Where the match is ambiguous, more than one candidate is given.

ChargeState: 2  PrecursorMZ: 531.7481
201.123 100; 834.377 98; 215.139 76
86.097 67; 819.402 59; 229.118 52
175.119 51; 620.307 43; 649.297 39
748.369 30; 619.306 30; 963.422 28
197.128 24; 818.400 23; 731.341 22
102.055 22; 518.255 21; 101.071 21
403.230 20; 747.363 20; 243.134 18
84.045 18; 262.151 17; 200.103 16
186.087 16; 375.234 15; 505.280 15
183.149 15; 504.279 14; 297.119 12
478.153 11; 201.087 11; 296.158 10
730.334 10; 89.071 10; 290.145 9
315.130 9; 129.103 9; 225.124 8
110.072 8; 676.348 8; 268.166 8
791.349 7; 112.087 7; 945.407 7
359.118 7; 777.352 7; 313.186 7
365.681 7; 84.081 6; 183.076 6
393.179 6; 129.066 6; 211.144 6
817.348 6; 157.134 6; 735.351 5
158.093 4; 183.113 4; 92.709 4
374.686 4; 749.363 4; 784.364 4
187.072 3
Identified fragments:
175.119 y_1+ +R
290.145 y_2+ +D
403.230 y_3+ +L
518.255 y_4+ +D
649.297 y_5+ +M
777.352 y_6+ +Q
834.377 y_7+ +G
963.422 y_8+ +E
229.118 b_2+ +VE
158.093 y_1-NH3+
817.348 y_7-NH3+
945.407 y_8-H2O+
201.123 a_2+
186.087 internal GQ
187.072 internal EG
297.119 internal EGQ-H2O
315.130 internal EGQ
84.045 imm E-H2O
86.097 imm L/I
101.071 imm Q
102.055 imm E
112.087 imm R-NH3
Potential peptides:
- VEGQMDLDR, near certain
Mass error: +0.5 ppm
Intensity explained: 50%
Bonds covered: 8 of 8
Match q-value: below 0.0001
Taxon: Paracoccus denitrificans
Order not fixed by the main ion series: none

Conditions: This sample is of Paracoccus denitrificans SD1 origin. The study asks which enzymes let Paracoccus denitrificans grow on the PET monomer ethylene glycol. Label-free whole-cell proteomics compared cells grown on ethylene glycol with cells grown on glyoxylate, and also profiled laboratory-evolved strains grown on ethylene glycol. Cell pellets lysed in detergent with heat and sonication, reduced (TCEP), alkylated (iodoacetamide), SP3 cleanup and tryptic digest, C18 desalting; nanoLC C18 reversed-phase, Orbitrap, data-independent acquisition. Sample details: material: cells. For digestion, trypsin was used. Run on Orbitrap Exploris 480, fragmented with HCD.